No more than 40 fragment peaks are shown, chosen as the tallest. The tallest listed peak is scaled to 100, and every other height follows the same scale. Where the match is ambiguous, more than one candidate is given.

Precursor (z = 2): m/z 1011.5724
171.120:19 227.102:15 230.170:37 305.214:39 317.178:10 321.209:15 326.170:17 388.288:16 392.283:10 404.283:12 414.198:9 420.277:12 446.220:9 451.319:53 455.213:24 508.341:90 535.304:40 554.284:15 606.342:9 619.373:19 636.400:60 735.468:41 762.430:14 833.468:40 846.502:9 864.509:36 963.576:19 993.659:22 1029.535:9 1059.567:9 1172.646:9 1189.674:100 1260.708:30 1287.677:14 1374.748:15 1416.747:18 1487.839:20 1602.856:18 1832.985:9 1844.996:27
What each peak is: no assignments
Peptide call: unknown
Precursor neutral mass: 2021.130 Da

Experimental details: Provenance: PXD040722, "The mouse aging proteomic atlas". Sample species: Mus musculus. Digestion protease: trypsin. MS used: Orbitrap Fusion Lumos.